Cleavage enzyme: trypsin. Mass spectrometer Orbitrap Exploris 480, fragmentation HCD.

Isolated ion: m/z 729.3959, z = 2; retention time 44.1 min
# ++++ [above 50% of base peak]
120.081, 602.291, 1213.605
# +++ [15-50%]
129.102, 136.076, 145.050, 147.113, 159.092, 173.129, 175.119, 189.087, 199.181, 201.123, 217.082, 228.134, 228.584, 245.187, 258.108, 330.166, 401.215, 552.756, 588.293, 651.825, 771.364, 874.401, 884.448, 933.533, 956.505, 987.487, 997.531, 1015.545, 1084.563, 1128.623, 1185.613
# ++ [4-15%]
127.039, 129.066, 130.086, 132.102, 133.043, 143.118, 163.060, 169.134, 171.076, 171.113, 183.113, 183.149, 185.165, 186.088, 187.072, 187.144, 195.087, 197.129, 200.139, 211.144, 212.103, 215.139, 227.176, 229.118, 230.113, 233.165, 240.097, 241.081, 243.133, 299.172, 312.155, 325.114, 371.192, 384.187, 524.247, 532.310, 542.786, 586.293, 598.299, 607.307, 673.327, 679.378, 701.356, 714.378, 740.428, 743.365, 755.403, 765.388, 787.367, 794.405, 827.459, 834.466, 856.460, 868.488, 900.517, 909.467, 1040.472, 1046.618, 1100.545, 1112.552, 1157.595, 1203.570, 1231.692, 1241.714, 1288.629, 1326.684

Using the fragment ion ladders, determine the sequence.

The precursor sits at m/z 729.3959 with charge 2+, so the neutral mass is 1456.777 Da.

y-ion ladder, read starting at the C-terminus, from H2O plus a proton (19.018):
y1 132.102: +113.084 = L/I
y2 245.187: +113.085 = L/I
y ion 900.517: +655.330 = residues left unassigned
y ion 1015.545: +115.028 = D
y ion 1128.623: +113.078 = L/I
y ion 1241.714: +113.091 = L/I
MH+ exceeds the last y ion by 216.07, corresponding to possibly D + T, or E + S (order not shown)

b series (read from the N-terminus; start 1.007, a proton):
b2 217.082: +216.075 = possibly D + T, or E + S (order not shown)
b3 330.166: +113.084 = L/I
b ion 714.378: +384.212 = residues left unassigned
b ion 827.459: +113.081 = L/I
b ion 956.505: +129.046 = E
b ion 1084.563: +128.058 = Q
b ion 1213.605: +129.042 = E
b ion 1326.684: +113.079 = L/I
What remains between the final b ion and the whole peptide (MH+, less water)? 113.09 = L/I

From b 714.378, y 900.517 and the neutral mass: 156.10 = R

That gives (216.075 Da)LLDRLEQELL; these steps do not settle the rest. L = Leu or Ile.

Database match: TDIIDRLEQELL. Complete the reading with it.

TD weighs 216.075, for the gap of 216.075.
Total: 1456.777 Da calculated, 1456.777 Da from the precursor.

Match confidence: 99%
Marked peaks: 132.102 -> y1, 189.087 -> a2, 217.082 -> b2, 227.176 -> y2-H2O, 245.187 -> y2, 312.155 -> b3-H2O, 330.166 -> b3, 371.192 -> int LEQ, 542.786 -> b9(2+), 598.299 -> b10-H2O(2+), 607.307 -> b10(2+), 714.378 -> b6, 827.459 -> b7, 900.517 -> y7, 956.505 -> b8, 997.531 -> y8-H2O, 1015.545 -> y8, 1084.563 -> b9, 1128.623 -> y9, 1185.613 -> a10, 1213.605 -> b10, 1241.714 -> y10, 1326.684 -> b11